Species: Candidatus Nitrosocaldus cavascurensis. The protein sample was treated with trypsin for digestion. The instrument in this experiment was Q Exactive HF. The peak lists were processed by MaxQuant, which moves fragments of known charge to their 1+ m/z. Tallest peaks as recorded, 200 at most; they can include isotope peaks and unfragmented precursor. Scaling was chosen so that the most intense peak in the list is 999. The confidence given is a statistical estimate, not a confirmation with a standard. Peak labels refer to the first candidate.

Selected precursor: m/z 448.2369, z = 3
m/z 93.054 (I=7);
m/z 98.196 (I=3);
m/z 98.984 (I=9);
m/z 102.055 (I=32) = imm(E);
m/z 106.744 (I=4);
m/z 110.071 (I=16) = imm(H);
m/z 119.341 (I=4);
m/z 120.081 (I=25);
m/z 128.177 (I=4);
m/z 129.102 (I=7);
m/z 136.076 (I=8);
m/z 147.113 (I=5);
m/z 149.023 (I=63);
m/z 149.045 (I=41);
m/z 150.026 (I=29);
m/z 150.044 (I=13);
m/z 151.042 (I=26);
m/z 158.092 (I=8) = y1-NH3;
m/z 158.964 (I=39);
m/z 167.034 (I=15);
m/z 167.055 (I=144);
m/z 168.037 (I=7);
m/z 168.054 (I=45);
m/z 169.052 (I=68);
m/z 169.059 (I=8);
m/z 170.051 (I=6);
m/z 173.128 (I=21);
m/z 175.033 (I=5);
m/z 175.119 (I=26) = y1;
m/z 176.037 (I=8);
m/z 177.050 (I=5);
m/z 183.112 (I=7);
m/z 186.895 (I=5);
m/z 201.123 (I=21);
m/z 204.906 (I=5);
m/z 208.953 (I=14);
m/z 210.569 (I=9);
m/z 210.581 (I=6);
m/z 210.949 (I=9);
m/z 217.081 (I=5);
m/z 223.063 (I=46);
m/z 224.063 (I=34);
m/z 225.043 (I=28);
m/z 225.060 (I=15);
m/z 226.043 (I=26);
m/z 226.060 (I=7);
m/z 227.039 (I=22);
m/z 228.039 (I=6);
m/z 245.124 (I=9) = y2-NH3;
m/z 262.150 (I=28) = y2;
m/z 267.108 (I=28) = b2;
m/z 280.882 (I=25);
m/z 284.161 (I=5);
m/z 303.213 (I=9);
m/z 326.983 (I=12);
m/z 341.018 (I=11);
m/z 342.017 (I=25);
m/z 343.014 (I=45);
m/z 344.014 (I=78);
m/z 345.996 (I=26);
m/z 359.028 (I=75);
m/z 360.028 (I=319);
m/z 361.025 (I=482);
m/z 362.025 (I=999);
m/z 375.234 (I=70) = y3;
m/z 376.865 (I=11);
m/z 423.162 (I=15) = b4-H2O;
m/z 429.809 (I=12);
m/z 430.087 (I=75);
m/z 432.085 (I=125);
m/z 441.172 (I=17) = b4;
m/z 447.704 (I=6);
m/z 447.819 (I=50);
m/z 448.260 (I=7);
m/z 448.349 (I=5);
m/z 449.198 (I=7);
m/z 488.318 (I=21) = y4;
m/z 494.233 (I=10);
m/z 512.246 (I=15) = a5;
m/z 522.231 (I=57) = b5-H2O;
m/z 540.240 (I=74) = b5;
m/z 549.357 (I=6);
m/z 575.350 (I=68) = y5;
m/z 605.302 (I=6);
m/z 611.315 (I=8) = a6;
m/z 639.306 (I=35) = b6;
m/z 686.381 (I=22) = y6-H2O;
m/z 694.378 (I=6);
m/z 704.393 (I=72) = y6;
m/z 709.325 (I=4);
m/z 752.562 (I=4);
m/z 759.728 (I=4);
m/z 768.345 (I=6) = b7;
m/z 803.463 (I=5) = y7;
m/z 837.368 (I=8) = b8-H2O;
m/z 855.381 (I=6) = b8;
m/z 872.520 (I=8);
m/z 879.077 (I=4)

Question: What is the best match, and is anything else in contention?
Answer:
1. HESSVVESILSR, 99%

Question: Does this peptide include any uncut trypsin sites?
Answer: None present.

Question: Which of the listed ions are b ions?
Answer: b2, b4, b5, b6, b7 and b8.

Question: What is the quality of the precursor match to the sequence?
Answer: Referenced to the computed m/z of 448.2369, the error is 0.0 ppm.

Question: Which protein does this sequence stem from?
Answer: Uncharacterized protein (NCAV_0134, A0A2K5ANW8), residues 10 to 21.